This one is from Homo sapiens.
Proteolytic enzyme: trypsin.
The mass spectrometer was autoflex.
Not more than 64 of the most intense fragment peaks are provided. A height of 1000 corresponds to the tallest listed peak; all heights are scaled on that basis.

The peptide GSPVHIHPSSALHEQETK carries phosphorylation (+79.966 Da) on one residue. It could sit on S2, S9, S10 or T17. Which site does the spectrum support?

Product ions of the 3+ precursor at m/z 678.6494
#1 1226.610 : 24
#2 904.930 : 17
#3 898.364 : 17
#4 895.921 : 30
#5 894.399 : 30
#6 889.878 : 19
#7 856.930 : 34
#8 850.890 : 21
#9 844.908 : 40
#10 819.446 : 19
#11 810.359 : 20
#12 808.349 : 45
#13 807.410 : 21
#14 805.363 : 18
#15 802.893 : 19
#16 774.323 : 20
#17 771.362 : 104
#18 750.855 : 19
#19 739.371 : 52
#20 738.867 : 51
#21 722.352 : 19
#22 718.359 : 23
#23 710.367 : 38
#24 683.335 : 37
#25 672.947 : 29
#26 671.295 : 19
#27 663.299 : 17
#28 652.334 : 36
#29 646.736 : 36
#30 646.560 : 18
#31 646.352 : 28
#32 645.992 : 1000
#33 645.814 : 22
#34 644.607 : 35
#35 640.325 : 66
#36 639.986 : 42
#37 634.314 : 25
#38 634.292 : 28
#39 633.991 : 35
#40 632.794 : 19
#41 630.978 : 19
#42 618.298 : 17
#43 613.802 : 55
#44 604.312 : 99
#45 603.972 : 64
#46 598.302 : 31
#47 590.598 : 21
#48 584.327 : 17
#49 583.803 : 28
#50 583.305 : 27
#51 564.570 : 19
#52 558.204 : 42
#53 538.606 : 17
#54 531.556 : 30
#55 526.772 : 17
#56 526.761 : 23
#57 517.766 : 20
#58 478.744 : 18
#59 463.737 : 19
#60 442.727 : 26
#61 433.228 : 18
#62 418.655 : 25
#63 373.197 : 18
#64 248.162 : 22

site: S2 | peptide: GS[Phospho]PVHIHPSSALHEQETK. y11 2+ at 613.802, y13 2+ at 738.867 and b7 at 808.349: consistent with S2, not with S9. The modification must be on S2, not on S10, to fit y11 2+ at 613.802, y13 2+ at 738.867 and b7 at 808.349. Looking at y11 2+ at 613.802, y13 2+ at 738.867 and y6 at 771.362, the match is with S2, not with T17.

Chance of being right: 99%
Labelled peaks: 248.162 is y2; 442.727 is y7 2+; 526.772 is b11-H3PO4 2+; 558.204 is b5; 583.305 is b12-H3PO4 2+; 583.803 is b12-H3PO4 2+ isotope; 584.327 is int. PVHIH; 613.802 is y11 2+; 634.314 is y5; 645.992 is precursor-H3PO4 3+; 671.295 is b6; 710.367 is b7-H3PO4; 738.867 is y13 2+; 739.371 is y13 2+ isotope; 771.362 is y6; 807.410 is y14 2+; 808.349 is b7; 844.908 is b16-H3PO4 2+; 856.930 is y15 2+; 1226.610 is y11